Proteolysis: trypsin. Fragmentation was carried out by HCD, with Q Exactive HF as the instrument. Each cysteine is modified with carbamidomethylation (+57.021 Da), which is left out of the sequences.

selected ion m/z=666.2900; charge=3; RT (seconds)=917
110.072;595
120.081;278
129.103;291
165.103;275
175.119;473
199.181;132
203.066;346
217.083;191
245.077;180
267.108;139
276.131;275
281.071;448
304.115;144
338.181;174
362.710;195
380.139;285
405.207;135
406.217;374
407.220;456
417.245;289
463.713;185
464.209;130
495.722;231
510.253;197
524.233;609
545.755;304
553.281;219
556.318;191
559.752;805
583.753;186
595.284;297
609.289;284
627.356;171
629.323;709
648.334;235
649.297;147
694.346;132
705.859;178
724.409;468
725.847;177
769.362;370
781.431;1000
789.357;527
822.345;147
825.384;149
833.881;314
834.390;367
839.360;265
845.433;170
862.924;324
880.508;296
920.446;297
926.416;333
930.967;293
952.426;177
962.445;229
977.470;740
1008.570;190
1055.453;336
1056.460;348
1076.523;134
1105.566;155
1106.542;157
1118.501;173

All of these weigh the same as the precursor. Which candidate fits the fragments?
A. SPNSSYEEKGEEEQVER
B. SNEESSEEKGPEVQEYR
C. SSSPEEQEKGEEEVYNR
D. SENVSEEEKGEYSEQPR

Option: B; peptide: SNEESSEEKGPEVQEYR. Number of matched b and y ions: 1 for A, 11 for B, 1 for C and 3 for D.

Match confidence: 0.90
Fragment ions: [(977.470, "y8"), (175.119, "y1"), (769.362, "y13^2"), (834.390, "y14^2 13C"), (833.881, "y14^2"), (595.284, "y4"), (920.446, "y7"), (609.289, "y10-NH3^2"), (553.281, "y9^2"), (725.847, "y12^2"), (338.181, "y2"), (1105.566, "y9"), (694.346, "y5")]
Likely co-fragmented peptide: FQEHCPDLER [z=2] - y3 417.245, y5 629.323, y6 789.357, y7 926.416, y8 1055.453